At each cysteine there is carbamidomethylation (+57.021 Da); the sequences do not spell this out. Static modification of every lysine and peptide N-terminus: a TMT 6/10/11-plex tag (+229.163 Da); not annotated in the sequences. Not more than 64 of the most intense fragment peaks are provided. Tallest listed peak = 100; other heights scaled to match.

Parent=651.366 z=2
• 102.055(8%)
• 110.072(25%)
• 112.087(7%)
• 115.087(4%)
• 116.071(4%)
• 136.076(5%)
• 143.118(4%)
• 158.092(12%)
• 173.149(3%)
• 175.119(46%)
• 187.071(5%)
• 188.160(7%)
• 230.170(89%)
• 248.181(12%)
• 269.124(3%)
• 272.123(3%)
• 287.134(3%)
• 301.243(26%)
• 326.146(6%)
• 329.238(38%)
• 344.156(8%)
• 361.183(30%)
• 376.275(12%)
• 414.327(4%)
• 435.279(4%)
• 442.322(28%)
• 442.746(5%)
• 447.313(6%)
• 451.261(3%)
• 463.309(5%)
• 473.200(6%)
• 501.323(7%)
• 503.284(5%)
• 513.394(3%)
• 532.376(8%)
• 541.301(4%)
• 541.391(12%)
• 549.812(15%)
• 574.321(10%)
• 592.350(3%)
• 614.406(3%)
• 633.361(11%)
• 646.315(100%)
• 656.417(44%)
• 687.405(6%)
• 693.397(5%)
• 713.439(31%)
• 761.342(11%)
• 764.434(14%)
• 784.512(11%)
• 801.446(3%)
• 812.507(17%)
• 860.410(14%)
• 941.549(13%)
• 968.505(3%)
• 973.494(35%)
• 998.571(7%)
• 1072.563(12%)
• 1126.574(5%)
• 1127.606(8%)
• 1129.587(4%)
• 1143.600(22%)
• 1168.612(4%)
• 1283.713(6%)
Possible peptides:
1) VLVDGVEGER - 0.99
Theoretical neutral mass: 1300.7190 Da; Intensity explained: 71%; Cleavages seen: 9 of 9; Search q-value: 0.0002; Protein match: Putative cysteine ligase BshC (bshC, Q99UT3); Species: Staphylococcus aureus; Residues whose order the peaks leave open: none
Peak assignments:
y6: 646.315
cleaved tag: 230.170
y1: 175.119
b4: 656.417
b1: 329.238
y9: 973.494
b5: 713.439
y3: 361.183
b2: 442.322
a1: 301.243
b6: 812.507
y8: 860.410
b7: 941.549
y1-17: 158.092
b3: 541.391
y7: 761.342
a6: 784.512
y3-17: 344.156
imm. E: 102.055
b9: 1127.606
imm. R-17: 112.087
b8: 998.571
y4-17: 473.200
internal EG: 187.071
a2: 414.327
a3: 513.394
internal VDG: 272.123
y2-17: 287.134

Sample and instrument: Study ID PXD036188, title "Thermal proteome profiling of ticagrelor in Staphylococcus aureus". Organism of origin: Staphylococcus aureus. Sample conditions: tmt mix: ticagrelor doses and temperatures (2D thermal proteome profiling). The digestion used trypsin. Data acquired on Q Exactive.